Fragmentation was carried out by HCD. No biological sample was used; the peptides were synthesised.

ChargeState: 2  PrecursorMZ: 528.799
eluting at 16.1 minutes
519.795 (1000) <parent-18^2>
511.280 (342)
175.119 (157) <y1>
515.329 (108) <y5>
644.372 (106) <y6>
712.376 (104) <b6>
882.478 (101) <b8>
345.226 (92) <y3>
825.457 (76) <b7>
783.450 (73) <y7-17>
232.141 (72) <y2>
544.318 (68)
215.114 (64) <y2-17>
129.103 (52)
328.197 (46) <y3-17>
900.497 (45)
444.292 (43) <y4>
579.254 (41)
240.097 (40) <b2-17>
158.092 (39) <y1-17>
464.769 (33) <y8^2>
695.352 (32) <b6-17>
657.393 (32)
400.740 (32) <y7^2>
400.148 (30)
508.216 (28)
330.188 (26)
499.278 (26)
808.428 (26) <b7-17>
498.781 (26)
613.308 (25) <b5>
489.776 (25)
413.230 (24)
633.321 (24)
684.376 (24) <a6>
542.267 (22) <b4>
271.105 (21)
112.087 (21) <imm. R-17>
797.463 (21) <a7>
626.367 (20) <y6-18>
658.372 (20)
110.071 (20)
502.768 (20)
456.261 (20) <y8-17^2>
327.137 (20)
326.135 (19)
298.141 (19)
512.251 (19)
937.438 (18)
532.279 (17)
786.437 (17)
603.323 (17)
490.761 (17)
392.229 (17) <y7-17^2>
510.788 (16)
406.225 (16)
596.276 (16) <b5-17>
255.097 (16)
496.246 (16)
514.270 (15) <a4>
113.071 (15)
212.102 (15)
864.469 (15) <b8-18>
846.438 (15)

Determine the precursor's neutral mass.
1055.583 Da, calculated as (m/z − 1.00728) × 2.

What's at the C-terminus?
R (arginine).

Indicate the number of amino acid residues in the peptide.
It contains 9 residues.

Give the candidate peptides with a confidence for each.
QQREAVLGR (confidence 0.99)

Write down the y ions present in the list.
y1, y2, y3, y4, y5, y6, y7 and y8.

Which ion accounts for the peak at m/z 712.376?
m/z 712.376 is due to b6, that is, the first 6 residues (QQREAV), charge 1+.

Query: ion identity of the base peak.
That's parent-18^2 at m/z 519.795, in other words the whole peptide after loss of water.